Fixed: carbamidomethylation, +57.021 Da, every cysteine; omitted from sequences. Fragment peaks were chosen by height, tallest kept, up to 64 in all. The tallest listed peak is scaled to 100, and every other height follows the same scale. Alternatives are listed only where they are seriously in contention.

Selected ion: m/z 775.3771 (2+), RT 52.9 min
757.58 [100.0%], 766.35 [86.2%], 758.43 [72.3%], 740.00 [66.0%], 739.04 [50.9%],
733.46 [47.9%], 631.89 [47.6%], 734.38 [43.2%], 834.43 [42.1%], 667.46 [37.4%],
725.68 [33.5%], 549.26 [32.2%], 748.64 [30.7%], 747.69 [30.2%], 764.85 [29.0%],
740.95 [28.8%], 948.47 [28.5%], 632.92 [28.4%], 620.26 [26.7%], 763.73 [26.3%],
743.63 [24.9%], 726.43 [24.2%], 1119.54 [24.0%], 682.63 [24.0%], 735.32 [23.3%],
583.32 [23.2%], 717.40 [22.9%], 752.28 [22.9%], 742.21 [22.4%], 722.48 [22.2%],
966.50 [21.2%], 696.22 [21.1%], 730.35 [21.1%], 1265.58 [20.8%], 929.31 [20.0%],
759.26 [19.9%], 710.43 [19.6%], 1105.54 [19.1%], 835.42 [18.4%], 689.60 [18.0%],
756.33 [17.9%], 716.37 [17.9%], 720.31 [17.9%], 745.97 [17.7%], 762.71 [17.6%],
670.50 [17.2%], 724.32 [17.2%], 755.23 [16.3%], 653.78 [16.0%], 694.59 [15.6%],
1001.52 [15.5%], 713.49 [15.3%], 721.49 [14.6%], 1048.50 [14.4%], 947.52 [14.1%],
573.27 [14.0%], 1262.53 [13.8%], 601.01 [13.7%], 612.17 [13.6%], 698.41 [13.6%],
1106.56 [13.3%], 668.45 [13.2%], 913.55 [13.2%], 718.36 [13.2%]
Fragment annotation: 549.26 is y(4) | 620.26 is y(5) +A | 733.46 is y(6) +L | 834.43 is y(7) +T | 947.52 is y(8) +L | 1048.50 is y(9) +T | 1105.54 is y(10) +G | 1265.58 is y(11) +C | 740.00 is y(13)++ +NV | 716.37 is b(7) | 1001.52 is b(10) +TLA | 698.41 is b(7)-H2O | 913.55 is b(9)-NH3 | 766.35 is prec-H2O++ | 835.42 is y(7) isotope | 1106.56 is y(10) isotope
Peptide call: ANVCGTLTLADVCR
Confidence: 0.99
Mods: only the fixed ones | Chemical formula: C62H108N20O22S2 | Precursor error: +0.5 ppm | Share of listed intensity explained: 27% | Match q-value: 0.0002 | Order taken from the database: N2-V3, D11-R14

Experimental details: Digestion enzyme: trypsin. For these spectra the fragmentation method was CID. The fragment scans are low resolution (about ±0.5 m/z).